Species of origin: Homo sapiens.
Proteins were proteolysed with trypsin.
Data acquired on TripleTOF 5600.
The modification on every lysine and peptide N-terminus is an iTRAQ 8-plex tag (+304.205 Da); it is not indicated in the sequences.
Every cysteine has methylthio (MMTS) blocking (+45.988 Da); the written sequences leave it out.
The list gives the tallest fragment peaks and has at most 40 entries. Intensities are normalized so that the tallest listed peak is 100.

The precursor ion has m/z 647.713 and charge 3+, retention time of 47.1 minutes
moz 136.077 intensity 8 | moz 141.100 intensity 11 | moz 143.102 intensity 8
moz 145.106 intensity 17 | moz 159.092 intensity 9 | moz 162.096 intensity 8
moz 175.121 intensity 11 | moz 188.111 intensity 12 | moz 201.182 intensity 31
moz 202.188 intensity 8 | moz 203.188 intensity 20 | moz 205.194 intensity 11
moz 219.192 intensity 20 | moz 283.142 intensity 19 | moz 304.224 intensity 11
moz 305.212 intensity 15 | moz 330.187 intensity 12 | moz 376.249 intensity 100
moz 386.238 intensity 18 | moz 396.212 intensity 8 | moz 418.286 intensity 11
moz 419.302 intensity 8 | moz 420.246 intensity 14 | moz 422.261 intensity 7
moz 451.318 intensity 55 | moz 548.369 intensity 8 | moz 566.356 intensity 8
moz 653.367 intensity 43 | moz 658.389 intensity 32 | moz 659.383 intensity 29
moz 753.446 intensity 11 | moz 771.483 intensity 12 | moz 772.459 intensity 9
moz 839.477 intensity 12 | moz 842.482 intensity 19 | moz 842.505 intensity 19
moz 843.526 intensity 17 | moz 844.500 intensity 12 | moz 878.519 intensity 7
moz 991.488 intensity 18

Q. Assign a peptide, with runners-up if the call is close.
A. {"APGQLALFSVSDK": 0.99}

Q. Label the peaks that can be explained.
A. [(376.25, "b1"), (451.32, "y1"), (653.37, "y3"), (658.39, "b4"), (283.14, "internal PGQ"), (842.51, "b6"), (305.21, "intact tag"), (420.25, "y5²⁺"), (839.48, "y5"), (753.45, "b5-H2O"), (566.36, "y2")]

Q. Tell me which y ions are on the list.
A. y1, y2, y3 and y5.

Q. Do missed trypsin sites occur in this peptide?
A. No site was missed.